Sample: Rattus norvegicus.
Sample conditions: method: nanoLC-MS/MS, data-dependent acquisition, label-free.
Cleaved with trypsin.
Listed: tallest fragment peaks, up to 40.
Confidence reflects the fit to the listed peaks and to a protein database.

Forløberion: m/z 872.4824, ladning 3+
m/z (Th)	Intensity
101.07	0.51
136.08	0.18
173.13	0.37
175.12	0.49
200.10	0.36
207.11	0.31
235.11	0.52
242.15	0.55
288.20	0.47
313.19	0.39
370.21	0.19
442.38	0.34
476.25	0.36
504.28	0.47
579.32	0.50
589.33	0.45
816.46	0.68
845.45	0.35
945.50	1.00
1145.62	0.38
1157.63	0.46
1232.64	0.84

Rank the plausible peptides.
YALQLQQIQALISSIEAQLSELR
Certainty: high, 99%
Other possibilities: none found

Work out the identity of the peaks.
175.12	y1
288.20	y2
504.28	y4
816.46	y7
945.50	y8
1145.62	y10
1232.64	y11
235.11	b2
476.25	b4
589.33	b5
845.45	b7
1157.63	b10
207.11	a2
200.10	internal-QA
242.15	internal-LQ
313.19	internal-ALQ
370.21	internal-QLQ
101.07	imm(Q)
136.08	imm(Y)

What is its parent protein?
Keratin, type I cytoskeletal 13 (Krt13, Q6IFV4), residues 348 to 370.

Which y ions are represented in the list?
y1, y2, y4, y7, y8, y10 and y11.